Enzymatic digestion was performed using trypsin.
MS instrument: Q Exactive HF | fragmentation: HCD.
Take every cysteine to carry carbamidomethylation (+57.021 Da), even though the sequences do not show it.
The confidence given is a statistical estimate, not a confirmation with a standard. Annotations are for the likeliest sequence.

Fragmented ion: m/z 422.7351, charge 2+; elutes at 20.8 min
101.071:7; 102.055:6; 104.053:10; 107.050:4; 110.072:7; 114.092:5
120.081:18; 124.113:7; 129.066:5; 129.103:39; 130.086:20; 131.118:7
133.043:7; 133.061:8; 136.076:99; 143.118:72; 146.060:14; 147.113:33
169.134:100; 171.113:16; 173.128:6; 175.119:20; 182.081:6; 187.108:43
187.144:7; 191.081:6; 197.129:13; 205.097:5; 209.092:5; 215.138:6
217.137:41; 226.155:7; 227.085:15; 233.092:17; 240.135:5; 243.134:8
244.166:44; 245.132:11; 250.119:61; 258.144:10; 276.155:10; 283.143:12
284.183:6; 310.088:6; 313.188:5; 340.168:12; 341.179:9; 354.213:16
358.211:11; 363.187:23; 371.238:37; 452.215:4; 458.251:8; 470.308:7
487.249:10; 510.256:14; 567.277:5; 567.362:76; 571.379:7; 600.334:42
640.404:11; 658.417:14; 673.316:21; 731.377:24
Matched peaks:
y1 +K	147.113
y2 +P	244.166
y5 +LEN	600.334
y6 +M	731.377
b2 +LM	245.132
b3 +L	358.211
y1-H2O	129.103
y1-NH3	130.086
y2-H2O	226.155
y3-NH3	341.179
a2	217.137
imm(E)	102.055
imm(M)	104.053
Peptide matches:
1. LMLENPK [99%]
Mods: none
Chemical formula: C37H65N9O11S
Calculated mass: 843.4524 Da
Mass error: +3.8 ppm
Intensity explained: 25%
Cleavages seen: 5 of 6